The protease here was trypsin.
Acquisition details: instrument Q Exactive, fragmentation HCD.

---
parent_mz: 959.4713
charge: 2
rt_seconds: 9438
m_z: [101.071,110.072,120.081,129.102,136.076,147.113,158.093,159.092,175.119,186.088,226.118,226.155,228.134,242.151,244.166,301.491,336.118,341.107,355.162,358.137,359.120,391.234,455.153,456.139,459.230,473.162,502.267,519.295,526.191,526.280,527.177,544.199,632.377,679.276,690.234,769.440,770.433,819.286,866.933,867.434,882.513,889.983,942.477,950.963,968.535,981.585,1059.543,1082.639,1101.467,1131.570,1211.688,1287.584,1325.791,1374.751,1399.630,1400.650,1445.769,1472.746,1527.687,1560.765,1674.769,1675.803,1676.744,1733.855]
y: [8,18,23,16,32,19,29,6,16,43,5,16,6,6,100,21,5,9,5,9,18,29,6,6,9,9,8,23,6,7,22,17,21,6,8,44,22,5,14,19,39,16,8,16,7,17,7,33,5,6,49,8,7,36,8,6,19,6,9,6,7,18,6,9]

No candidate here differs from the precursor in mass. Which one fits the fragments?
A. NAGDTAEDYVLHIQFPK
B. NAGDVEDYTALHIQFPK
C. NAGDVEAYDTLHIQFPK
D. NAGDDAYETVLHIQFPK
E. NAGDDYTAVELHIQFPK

Result: D, NAGDDAYETVLHIQFPK.

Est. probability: 0.99
Matched peaks:
147.113	y1 +K
244.166	y2 +P
391.234	y3 +F
519.295	y4 +Q
632.377	y5 +I
769.440	y6 +H
882.513	y7 +L
981.585	y8 +V
1082.639	y9 +T
1211.688	y10 +E
1374.751	y11 +Y
1445.769	y12 +A
1675.803	y14 +DD
866.933	y15++ +G
186.088	b2 +NA
358.137	b4 +GD
473.162	b5 +D
544.199	b6 +A
1399.630	b13
1527.687	b14 +Q
1674.769	b15 +F
129.102	y1-H2O
226.155	y2-H2O
502.267	y4-NH3
341.107	b4-NH3
455.153	b5-H2O
456.139	b5-NH3
526.191	b6-H2O
527.177	b6-NH3
690.234	b7-NH3
819.286	b8-NH3
158.093	a2
950.963	prec-NH3++
242.151	int IQ
359.120	int AGDD
526.280	int HIQF
101.071	imm(Q)
110.072	imm(H)
120.081	imm(F)
136.076	imm(Y)
867.434	y15++ iso1